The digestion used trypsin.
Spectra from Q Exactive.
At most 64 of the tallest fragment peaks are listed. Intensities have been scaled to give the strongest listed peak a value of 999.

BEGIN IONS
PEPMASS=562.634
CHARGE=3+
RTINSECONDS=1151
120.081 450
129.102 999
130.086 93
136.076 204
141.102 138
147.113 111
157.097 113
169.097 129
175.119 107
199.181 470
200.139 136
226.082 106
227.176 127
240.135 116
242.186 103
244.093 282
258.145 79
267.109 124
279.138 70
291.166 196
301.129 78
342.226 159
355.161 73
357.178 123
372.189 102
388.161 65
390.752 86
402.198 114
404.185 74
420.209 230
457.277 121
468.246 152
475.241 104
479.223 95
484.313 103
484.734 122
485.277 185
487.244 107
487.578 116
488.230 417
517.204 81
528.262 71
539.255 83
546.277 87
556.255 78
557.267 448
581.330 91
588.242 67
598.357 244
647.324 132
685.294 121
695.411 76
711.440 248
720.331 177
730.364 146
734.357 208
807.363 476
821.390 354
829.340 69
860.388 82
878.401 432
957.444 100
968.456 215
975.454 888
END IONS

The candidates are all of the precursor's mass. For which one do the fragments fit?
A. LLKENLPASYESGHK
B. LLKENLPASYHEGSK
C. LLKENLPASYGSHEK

Option: B; peptide: LLKENLPASYHEGSK. b and y ions matched: 14 for A, 16 for B and 14 for C.

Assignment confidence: 99%
Annotation: 147.113 = y1+, 291.166 = y3+, 420.209 = y4+, 557.267 = y5+, 279.138 = y5++, 720.331 = y6+, 807.363 = y7+, 404.185 = y7++, 878.401 = y8+, 975.454 = y9+, 488.230 = y9++, 730.364 = y13++, 487.244 = y13+++, 227.176 = b2+, 484.313 = b4+, 598.357 = b5+, 711.440 = b6+, 129.102 = y1-H2O+, 130.086 = y1-NH3+, 402.198 = y4-H2O+, 539.255 = y5-H2O+, 860.388 = y8-H2O+, 957.444 = y9-H2O+, 479.223 = y9-H2O++, 581.330 = b5-NH3+, 199.181 = a2+, 141.102 = int. PA-CO, 169.097 = int. PA, 226.082 = int. EN-H2O, 240.135 = int. KE-H2O, 242.186 = int. LK, 244.093 = int. EN, 258.145 = int. KE, 267.109 = int. HE, 301.129 = int. YH, 357.178 = int. ENL, 372.189 = int. KEN, 388.161 = int. SYH, 517.204 = int. SYHE, 556.255 = int. PASYH, 685.294 = int. PASYHE, 136.076 = imm Y, 487.578 = y13+++ 13C